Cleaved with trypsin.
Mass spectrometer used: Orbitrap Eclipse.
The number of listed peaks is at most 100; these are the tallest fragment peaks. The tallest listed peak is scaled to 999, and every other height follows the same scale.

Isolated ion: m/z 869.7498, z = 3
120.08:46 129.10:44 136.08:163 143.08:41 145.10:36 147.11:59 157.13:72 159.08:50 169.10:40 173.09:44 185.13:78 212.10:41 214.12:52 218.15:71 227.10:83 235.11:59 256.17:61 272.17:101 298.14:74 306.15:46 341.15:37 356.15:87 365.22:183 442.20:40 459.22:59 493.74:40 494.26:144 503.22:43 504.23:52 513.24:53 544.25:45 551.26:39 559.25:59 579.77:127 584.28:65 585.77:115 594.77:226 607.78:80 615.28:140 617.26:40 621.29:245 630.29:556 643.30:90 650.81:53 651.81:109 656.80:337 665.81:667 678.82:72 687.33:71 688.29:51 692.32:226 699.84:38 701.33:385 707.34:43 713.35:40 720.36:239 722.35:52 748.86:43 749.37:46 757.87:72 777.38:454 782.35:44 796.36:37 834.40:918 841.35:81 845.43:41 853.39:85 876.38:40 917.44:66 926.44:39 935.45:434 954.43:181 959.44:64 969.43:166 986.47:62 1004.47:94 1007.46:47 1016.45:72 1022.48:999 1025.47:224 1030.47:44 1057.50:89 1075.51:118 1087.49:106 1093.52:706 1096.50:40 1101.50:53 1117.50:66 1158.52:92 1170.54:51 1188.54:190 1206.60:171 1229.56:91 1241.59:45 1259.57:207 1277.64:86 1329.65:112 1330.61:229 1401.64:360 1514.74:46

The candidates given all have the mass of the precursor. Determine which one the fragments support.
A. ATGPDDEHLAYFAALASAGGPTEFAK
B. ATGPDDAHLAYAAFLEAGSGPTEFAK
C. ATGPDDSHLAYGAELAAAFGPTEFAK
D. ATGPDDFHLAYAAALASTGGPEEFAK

D

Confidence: 99%
Interpreted peaks:
120.08  immonium F
129.10  y1-H2O
136.08  immonium Y
143.08  internal-AA
145.10  a2
147.11  y1
157.13  internal-LA-CO
173.09  b2
185.13  internal-LA
212.10  b3-H2O
214.12  internal-AAA
218.15  y2
227.10  internal-PE
235.11  internal-AY
256.17  internal-AAL
306.15  internal-AYA
341.15  internal-GGPE
356.15  internal-PEE
365.22  y3
442.20  b5
459.22  y9-H2O 2+
494.26  y4
503.22  internal-PEEF
504.23  b10-H2O 2+
513.24  b10 2+
585.77  b11-H2O 2+
594.77  b11 2+
621.29  b12-H2O 2+
630.29  b12 2+
656.80  b13-H2O 2+
665.81  b13 2+
692.32  b14-H2O 2+
701.33  b14 2+
720.36  y6
748.86  b15-H2O 2+
749.37  b15-H2O 2+ M+1
757.87  b15 2+
777.38  y7
834.40  y8
841.35  b8
917.44  y9-H2O
926.44  a9
935.45  y9
954.43  b9
1004.47  y10-H2O
1007.46  b10-H2O
1022.48  y10
1025.47  b10
1057.50  b22 2+
1075.51  y11-H2O
1093.52  y11
1188.54  b11
1206.60  y12
1259.57  b12
1277.64  y13
1330.61  b13
1401.64  b14
1514.74  b15